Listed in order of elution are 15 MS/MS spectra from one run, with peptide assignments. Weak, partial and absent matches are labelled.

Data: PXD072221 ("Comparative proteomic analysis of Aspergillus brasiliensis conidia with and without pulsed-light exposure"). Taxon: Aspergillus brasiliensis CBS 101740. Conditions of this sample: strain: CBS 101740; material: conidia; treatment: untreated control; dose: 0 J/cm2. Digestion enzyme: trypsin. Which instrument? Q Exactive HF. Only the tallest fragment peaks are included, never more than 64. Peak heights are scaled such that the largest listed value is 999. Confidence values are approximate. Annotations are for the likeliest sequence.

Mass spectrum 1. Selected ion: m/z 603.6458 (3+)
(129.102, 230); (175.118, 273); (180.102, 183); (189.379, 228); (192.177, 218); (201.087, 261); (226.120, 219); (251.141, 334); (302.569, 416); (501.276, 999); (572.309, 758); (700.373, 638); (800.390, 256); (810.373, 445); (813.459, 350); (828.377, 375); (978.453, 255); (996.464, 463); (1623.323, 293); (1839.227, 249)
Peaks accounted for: 175.118 -> y1; 201.087 -> b2; 251.141 -> y4(2+); 501.276 -> y4; 572.309 -> y5; 700.373 -> y6; 800.390 -> a7; 810.373 -> b7-H2O; 813.459 -> y7; 828.377 -> b7; 978.453 -> b9-H2O; 996.464 -> b9
Shortlist:
* EAVDRQEPALQAPTQR (fairly confident)
Formula: C75H125N25O27
Matched intensity: 73%
Cleavages seen: 7 of 15
Taxon: Aspergillus brasiliensis
Precursor neutral mass: 1807.916 Da

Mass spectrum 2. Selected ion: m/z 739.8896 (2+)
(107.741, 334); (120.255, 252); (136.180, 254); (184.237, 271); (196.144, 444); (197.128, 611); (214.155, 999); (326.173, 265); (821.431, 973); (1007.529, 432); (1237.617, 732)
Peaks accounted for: 214.155 -> a2; 326.173 -> b3-NH3; 821.431 -> y8; 1007.529 -> y10; 1237.617 -> y12
Shortlist:
* QITESVTQTGTSVK (tentative)
Precursor neutral mass: 1477.765 Da

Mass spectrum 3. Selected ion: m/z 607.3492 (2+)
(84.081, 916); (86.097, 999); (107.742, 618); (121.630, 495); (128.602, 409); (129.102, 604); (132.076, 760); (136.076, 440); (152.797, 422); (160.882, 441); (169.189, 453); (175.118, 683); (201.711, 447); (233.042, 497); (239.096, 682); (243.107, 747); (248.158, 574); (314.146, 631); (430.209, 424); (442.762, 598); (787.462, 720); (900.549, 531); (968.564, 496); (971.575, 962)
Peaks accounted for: 84.081 -> Imm-K-NH3; 86.097 -> Imm-L/I; 175.118 -> y1; 243.107 -> b2; 314.146 -> b3; 787.462 -> y6; 900.549 -> y7; 971.575 -> y8
Shortlist:
* NQAIEIIEKR (fairly confident)
Formula: C52H92N16O17
Matched intensity: 43%
Cleavages seen: 4 of 9
Taxon: Aspergillus brasiliensis
Precursor neutral mass: 1212.684 Da

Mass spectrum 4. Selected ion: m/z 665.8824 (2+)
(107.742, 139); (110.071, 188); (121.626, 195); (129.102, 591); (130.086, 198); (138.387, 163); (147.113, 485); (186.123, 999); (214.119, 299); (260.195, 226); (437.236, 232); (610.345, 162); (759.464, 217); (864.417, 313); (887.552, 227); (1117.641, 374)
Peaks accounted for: 129.102 -> y1-H2O; 130.086 -> y1-NH3; 147.113 -> y1; 186.123 -> a2; 214.119 -> b2; 260.195 -> y2; 759.464 -> y7; 887.552 -> y8; 1117.641 -> y10
Shortlist:
* NVTEKVDATLLK (fairly confident)
Formula: C58H103N15O20
Matched intensity: 72%
Cleavages seen: 5 of 11
Taxon: Aspergillus brasiliensis
Precursor neutral mass: 1329.750 Da

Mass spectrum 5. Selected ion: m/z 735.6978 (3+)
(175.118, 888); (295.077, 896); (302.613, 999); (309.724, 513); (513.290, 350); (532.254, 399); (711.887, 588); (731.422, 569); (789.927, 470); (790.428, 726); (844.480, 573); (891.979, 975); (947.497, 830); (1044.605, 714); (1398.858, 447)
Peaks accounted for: 175.118 -> y1; 295.077 -> b2; 711.887 -> y12(2+); 731.422 -> y6; 789.927 -> y14(2+); 790.428 -> y14(2+) iso1; 844.480 -> y7; 891.979 -> y16(2+); 947.497 -> y17-NH3(2+); 1044.605 -> y9
Shortlist:
* M(ox)M(ox)QGFGVNTYSLINKEGKR (fairly confident)
Formula: C94H153N27O30S2
Matched intensity: 73%
Cleavages seen: 8 of 18
Taxon: Aspergillus brasiliensis
Precursor neutral mass: 2204.072 Da

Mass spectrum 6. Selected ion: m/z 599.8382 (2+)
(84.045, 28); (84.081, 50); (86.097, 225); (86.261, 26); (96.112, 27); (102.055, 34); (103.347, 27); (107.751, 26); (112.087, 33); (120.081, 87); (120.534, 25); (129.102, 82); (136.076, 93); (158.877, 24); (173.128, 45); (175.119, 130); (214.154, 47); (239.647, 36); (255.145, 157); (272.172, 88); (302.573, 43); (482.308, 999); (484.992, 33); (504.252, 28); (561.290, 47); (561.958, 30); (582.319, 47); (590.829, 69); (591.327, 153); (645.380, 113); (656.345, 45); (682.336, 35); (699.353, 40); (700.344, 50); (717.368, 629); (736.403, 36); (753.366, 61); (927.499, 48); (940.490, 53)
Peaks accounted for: 84.045 -> Imm-Q-NH3; 86.097 -> Imm-L/I; 112.087 -> Imm-R-NH3; 120.081 -> Imm-F; 175.119 -> y1; 214.154 -> a2; 255.145 -> y2-NH3; 272.172 -> y2; 482.308 -> y4; 590.829 -> precursor-H2O(2+); 591.327 -> precursor-NH3(2+); 699.353 -> b6-H2O; 700.344 -> b6-NH3; 717.368 -> b6; 736.403 -> y6-NH3; 927.499 -> b8; 940.490 -> y8-NH3
Shortlist:
* QLGFRDPLPR (fairly confident)
Formula: C54H87N17O14
Matched intensity: 75%
Cleavages seen: 3 of 9
Taxon: Aspergillus brasiliensis
Precursor neutral mass: 1197.662 Da

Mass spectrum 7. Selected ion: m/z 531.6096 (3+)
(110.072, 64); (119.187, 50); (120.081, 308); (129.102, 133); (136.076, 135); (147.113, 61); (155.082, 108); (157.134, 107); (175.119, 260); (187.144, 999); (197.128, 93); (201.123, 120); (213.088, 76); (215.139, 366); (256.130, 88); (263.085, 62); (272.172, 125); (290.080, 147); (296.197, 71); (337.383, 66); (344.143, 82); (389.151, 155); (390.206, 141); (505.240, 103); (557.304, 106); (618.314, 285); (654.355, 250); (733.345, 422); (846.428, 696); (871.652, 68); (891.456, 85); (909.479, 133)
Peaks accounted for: 175.119 -> y1; 290.080 -> b2; 389.151 -> b3; 557.304 -> y5; 654.355 -> y6; 909.479 -> y9
Shortlist:
* C(cam)EVPVVPGTPGPVER (fairly confident)
Formula: C69H113N19O22S
Matched intensity: 18%
Cleavages seen: 6 of 14
Taxon: Aspergillus brasiliensis
Precursor neutral mass: 1591.807 Da

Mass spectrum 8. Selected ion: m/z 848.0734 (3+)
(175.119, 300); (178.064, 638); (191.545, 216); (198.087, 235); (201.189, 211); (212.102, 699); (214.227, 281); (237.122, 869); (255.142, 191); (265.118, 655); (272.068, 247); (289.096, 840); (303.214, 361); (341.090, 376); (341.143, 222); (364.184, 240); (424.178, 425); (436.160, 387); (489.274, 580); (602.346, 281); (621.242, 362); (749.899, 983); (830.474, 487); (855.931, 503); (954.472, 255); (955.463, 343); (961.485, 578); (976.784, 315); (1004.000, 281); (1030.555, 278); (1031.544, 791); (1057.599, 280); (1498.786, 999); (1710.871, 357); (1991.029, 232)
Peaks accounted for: 175.119 -> y1; 212.102 -> int NP; 272.068 -> b2-NH3; 289.096 -> b2; 303.214 -> y2; 341.143 -> int PNE; 436.160 -> b3; 489.274 -> y4; 621.242 -> b5; 749.899 -> y13(2+); 830.474 -> y7; 855.931 -> y15(2+); 961.485 -> y17(2+); 1057.599 -> y9; 1498.786 -> y13; 1710.871 -> y15
Shortlist:
* C(cam)QFANPNPDPNETNIDIIGEKR (fairly confident)
Formula: C107H168N32O38S
Matched intensity: 54%
Cleavages seen: 10 of 21
Taxon: Aspergillus brasiliensis
Precursor neutral mass: 2541.198 Da

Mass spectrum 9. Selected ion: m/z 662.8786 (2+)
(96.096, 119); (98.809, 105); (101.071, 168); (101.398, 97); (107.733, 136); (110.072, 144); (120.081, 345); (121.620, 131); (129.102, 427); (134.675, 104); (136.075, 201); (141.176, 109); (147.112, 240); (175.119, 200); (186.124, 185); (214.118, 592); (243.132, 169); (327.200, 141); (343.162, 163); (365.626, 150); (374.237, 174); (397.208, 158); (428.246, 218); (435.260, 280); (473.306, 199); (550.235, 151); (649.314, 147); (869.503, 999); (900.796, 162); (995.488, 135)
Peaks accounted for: 129.102 -> y1-H2O; 147.112 -> y1; 186.124 -> a3; 214.118 -> b3; 243.132 -> int LE; 327.200 -> b4; 374.237 -> y3; 397.208 -> int PEGI; 435.260 -> y8(2+); 473.306 -> y4; 869.503 -> y8
Shortlist:
* GGVLEPEGIVNIK (confident)
Formula: C59H101N15O19
Matched intensity: 54%
Cleavages seen: 6 of 12
Taxon: Aspergillus brasiliensis
Precursor neutral mass: 1323.743 Da

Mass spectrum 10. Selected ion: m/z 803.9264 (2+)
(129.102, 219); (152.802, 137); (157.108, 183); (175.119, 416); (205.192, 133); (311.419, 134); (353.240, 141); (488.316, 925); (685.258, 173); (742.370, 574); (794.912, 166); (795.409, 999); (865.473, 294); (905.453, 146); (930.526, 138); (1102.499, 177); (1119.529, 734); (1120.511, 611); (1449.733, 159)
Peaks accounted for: 157.108 -> y1-H2O; 175.119 -> y1; 488.316 -> y4; 742.370 -> b6; 794.912 -> precursor-H2O(2+); 795.409 -> precursor-NH3(2+); 865.473 -> y7; 1102.499 -> b9-NH3; 1119.529 -> b9
Shortlist:
* RVELEDYVDLISR (fairly confident)
Formula: C70H115N19O24
Matched intensity: 69%
Cleavages seen: 3 of 12
Taxon: Aspergillus brasiliensis
Precursor neutral mass: 1605.838 Da

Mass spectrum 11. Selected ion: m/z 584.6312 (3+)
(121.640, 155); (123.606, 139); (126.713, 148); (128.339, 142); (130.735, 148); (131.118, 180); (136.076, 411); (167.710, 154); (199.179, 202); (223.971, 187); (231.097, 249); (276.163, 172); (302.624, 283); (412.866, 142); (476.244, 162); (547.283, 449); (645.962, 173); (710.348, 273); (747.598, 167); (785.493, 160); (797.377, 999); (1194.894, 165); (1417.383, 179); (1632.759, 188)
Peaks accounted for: 136.076 -> Imm-Y; 231.097 -> b2; 276.163 -> y2; 476.244 -> y4; 547.283 -> y5; 710.348 -> y6; 797.377 -> y7
Shortlist:
* TEAEIINAISYAEATR (fairly confident)
Formula: C75H122N20O28
Matched intensity: 48%
Cleavages seen: 6 of 15
Taxon: Aspergillus brasiliensis
Precursor neutral mass: 1750.872 Da

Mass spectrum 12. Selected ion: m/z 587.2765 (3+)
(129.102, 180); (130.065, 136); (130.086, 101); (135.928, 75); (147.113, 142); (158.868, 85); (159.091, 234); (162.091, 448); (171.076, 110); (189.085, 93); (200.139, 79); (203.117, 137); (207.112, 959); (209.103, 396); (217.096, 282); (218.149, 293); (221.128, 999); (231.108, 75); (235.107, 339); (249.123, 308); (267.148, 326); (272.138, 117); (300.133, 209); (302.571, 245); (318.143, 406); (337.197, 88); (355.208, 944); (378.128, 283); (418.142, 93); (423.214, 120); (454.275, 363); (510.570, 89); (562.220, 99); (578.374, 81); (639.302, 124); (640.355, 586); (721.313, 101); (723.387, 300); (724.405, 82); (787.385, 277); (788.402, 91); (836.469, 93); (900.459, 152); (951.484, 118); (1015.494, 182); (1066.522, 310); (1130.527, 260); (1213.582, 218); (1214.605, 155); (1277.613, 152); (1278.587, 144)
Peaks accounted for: 129.102 -> y1-H2O; 130.086 -> y1-NH3; 147.113 -> y1; 159.091 -> Imm-W; 171.076 -> int ST-H2O; 189.085 -> int ST; 200.139 -> y2-H2O; 207.112 -> a2; 209.103 -> int HA; 217.096 -> b2-H2O; 218.149 -> y2; 221.128 -> int TF-CO; 235.107 -> b2; 249.123 -> int TF; 318.143 -> b3-H2O; 337.197 -> y3-H2O; 355.208 -> y3; 378.128 -> int FDD; 423.214 -> int WVH; 454.275 -> y4; 639.302 -> y10(2+); 640.355 -> y5; 723.387 -> y6-CH4SO; 787.385 -> y6; 1015.494 -> y8; 1066.522 -> y9-CH4SO; 1130.527 -> y9
Shortlist:
* FSTFFDDLM(ox)WVHAK (confident)
Formula: C84H114N18O22S
Matched intensity: 71%
Cleavages seen: 10 of 13
Taxon: Aspergillus brasiliensis
Precursor neutral mass: 1758.808 Da

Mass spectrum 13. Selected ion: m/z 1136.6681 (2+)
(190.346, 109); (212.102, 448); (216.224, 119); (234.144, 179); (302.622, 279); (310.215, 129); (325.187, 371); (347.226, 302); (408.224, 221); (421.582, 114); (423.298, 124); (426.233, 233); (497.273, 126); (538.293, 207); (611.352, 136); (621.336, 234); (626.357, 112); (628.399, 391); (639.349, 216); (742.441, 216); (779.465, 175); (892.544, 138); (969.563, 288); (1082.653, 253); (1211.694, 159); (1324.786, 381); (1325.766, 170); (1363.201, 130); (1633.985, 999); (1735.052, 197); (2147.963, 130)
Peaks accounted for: 212.102 -> int PN; 234.144 -> y2; 325.187 -> int PNL; 347.226 -> y3; 423.298 -> int PIVL; 426.233 -> int PNLT; 538.293 -> b6; 611.352 -> a7; 621.336 -> b7-H2O; 628.399 -> y6; 639.349 -> b7; 742.441 -> y7; 969.563 -> y10; 1082.653 -> y11; 1211.694 -> y12; 1324.786 -> y13; 1633.985 -> y16; 1735.052 -> y17
Shortlist:
* AAAPNLTPIVLELGGINPAIISK (fairly confident)
Formula: C104H178N26O30
Matched intensity: 73%
Cleavages seen: 10 of 22
Taxon: Aspergillus brasiliensis
Precursor neutral mass: 2271.322 Da

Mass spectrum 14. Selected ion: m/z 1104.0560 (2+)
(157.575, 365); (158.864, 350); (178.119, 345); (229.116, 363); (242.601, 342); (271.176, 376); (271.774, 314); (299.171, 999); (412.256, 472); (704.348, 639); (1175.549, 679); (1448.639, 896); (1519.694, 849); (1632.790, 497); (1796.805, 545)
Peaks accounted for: 229.116 -> int DL; 271.176 -> a3; 299.171 -> b3; 412.256 -> b4; 704.348 -> y6; 1175.549 -> y10; 1519.694 -> y13; 1632.790 -> y14
Shortlist:
* NALLYLAC(cam)INLEDLSEAER (fairly confident)
Formula: C95H155N25O33S
Matched intensity: 61%
Cleavages seen: 6 of 18
Taxon: Aspergillus brasiliensis
Precursor neutral mass: 2206.097 Da

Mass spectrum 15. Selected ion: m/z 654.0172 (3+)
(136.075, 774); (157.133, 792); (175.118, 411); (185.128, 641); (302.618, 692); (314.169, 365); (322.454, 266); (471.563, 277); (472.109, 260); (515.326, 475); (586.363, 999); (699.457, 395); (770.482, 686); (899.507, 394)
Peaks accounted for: 136.075 -> Imm-Y; 157.133 -> a2; 175.118 -> y1; 185.128 -> b2; 314.169 -> b3; 515.326 -> y4; 586.363 -> y5; 770.482 -> y7
Shortlist:
* ALELGDLGEYEALALNLR (fairly confident)
Formula: C87H142N22O29
Matched intensity: 69%
Cleavages seen: 6 of 17
Taxon: Aspergillus brasiliensis
Precursor neutral mass: 1959.030 Da